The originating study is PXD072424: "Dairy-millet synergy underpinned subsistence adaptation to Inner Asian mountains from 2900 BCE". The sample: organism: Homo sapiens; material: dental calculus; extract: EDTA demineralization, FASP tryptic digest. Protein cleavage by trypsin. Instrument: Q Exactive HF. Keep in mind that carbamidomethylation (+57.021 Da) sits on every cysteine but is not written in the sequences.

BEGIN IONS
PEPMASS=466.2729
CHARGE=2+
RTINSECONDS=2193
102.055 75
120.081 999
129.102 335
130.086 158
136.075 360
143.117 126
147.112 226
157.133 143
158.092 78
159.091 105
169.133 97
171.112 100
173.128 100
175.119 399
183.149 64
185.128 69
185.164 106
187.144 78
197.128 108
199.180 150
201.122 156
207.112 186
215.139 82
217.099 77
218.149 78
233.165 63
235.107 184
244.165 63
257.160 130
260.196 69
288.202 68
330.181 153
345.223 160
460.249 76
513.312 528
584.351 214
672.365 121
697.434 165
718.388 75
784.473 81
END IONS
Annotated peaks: y1 = 175.119 | y5 = 513.312 | y5²⁺ = 257.160 | y6 = 584.351 | y7 = 697.434 | y8 = 784.473 | b2 = 235.107 | y1-NH3 = 158.092 | b2-H2O = 217.099 | b3-H2O = 330.181 | a2 = 207.112 | int VA-CO = 143.117 | int LA-CO = 157.133 | int PV-CO = 169.133 | int VA = 171.112 | int SL-CO = 173.128 | int LA = 185.128 | int PV = 197.128 | int SL = 201.122 | imm. F = 120.081
Ranked matches:
#1 FSLAPVAAR | 0.99
PTMs: none | Molecular formula: C43H70N12O11 | Monoisotopic mass: 930.5287 Da | Precursor error: +2.7 ppm | Matched intensity: 62% | Residues whose order the peaks leave open: P5-A8